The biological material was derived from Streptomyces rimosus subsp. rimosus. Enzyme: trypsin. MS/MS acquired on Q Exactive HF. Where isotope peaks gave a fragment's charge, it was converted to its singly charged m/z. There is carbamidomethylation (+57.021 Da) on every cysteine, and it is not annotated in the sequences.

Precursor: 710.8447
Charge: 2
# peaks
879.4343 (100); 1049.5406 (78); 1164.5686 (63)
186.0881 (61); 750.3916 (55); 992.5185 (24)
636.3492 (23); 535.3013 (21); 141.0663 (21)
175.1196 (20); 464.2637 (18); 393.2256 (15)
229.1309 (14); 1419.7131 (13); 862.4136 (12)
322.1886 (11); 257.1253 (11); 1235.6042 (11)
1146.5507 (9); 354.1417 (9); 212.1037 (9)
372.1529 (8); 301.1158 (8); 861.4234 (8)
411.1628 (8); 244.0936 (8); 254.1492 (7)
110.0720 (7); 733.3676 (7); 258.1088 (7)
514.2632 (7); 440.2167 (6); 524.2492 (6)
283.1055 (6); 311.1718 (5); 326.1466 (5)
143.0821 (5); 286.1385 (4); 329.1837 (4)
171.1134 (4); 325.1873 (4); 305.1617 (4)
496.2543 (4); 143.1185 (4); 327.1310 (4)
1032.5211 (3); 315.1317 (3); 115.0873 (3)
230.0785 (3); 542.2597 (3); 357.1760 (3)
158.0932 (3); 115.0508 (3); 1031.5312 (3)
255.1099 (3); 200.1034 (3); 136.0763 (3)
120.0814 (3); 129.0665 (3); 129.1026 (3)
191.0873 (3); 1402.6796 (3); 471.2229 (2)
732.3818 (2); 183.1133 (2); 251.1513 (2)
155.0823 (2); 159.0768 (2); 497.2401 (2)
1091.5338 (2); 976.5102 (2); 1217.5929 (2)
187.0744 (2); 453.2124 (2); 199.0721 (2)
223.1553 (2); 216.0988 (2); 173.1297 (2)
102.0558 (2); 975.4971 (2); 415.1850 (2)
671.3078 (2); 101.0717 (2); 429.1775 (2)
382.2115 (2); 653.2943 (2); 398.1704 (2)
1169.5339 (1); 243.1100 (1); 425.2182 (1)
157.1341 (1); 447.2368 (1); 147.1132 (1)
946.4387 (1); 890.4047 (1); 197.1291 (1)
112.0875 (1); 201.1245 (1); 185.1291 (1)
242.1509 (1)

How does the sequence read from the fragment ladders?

With m/z 710.8447 and charge 2+, the precursor has a neutral mass of 1419.675 Da.

The y series goes from the C-terminus, and its starting value is water plus a proton (19.018):
y1 175.1196: +156.1018 = R
y2 322.1886: +147.0690 = F
y3 393.2256: +71.0370 = A
y4 464.2637: +71.0381 = A
y5 535.3013: +71.0376 = A
y6 636.3492: +101.0479 = T
y7 750.3916: +114.0424 = N
y8 879.4343: +129.0427 = E
y9 992.5185: +113.0842 = L/I
y10 1049.5406: +57.0221 = G
y11 1164.5686: +115.0280 = D
y12 1235.6042: +71.0356 = A
Whole peptide (MH+) minus the last y ion: 185.08 = maybe A + N, or G + Q; order not shown

The b-ion series, read from the N-terminus, with a start of 1.007 (one proton):
b? 115.0508: +114.0435 = possibly N, or G + G
b? 186.0881: +71.0373 = A
b? 257.1253: +71.0372 = A
b? 372.1529: +115.0276 = D
b? 429.1775: +57.0246 = G
b? 542.2597: +113.0822 = L/I
b? 671.3078: +129.0481 = E

Together the steps give [114.0435]AADGLENTAAAFR, with each open stretch written as its mass. Any L could be I.

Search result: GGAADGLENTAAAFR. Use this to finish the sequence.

114.0435 = GG (calculated 114.043)
Its calculated mass is 1419.674 Da, and the precursor gives 1419.675.

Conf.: 99%
Fragment ions: 101.0717 is internal GA-CO; 102.0558 is immonium E; 112.0875 is immonium R-NH3; 115.0508 is b(2); 115.0873 is internal AA-CO; 120.0814 is immonium F; 129.0665 is internal GA; 143.0821 is internal AA; 143.1185 is internal GL-CO; 158.0932 is a(3); 171.1134 is internal GL; 175.1196 is y(1); 186.0881 is b(3); 200.1034 is internal GAA; 216.0988 is internal NT; 229.1309 is a(4); 244.0936 is internal EN; 257.1253 is b(4); 258.1088 is internal AAD; 286.1385 is internal DGL; 305.1617 is y(2)-NH3; 315.1317 is internal GAAD; 322.1886 is y(2); 354.1417 is b(5)-H2O; 357.1760 is internal LEN; 372.1529 is b(5); 393.2256 is y(3); 411.1628 is b(6)-H2O; 415.1850 is internal DGLE; 429.1775 is b(6); 440.2167 is y(8)++; 447.2368 is y(4)-NH3; 464.2637 is y(4); 514.2632 is a(7); 524.2492 is b(7)-H2O; 535.3013 is y(5); 542.2597 is b(7); 636.3492 is y(6); 653.2943 is b(8)-H2O; 671.3078 is b(8); 732.3818 is y(7)-H2O; 733.3676 is y(7)-NH3; 750.3916 is y(7); 861.4234 is y(8)-H2O; 862.4136 is y(8)-NH3; 879.4343 is y(8); 975.4971 is y(9)-NH3; 992.5185 is y(9); 1031.5312 is y(10)-H2O; 1032.5211 is y(10)-NH3; 1049.5406 is y(10); 1146.5507 is y(11)-H2O; 1164.5686 is y(11); 1217.5929 is y(12)-H2O; 1235.6042 is y(12)